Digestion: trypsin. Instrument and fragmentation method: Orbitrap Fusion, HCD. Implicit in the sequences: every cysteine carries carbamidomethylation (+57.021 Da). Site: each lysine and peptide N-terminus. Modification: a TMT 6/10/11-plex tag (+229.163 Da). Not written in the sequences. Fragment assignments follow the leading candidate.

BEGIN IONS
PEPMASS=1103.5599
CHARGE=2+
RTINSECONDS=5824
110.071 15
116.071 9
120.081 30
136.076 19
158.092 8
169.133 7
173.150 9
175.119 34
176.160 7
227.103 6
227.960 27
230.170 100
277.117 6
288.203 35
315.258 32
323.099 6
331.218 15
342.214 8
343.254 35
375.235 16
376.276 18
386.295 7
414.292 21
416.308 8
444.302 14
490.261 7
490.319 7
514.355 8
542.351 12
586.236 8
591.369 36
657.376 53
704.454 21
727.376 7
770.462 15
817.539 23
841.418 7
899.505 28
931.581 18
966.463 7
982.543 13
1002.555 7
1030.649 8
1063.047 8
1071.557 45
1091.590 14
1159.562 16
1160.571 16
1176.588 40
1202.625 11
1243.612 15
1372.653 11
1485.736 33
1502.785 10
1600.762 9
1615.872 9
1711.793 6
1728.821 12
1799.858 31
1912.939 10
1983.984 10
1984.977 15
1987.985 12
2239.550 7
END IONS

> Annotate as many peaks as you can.
imm F	120.081
imm Y	136.076
y1-NH3	158.092
y1	175.119
tag ion	230.170
y2	288.203
a1	315.258
b1	343.254
a2	386.295
b2	414.292
a3	514.355
b3	542.351
b4	657.376
y5	727.376
b5	770.462
y6	841.418
b6	899.505
b7-CH4SO	982.543
p-CH4SO++	1071.557
y9	1160.571
b9-CH4SO	1202.625
y10-CH4SO	1243.612
y11-CH4SO	1372.653
y12-CH4SO	1485.736
y13-CH4SO	1600.762
y14-CH4SO	1728.821
y15-CH4SO	1799.858

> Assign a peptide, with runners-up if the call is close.
IAQDLEM[+15.9949]YGVNYFEIR [99%]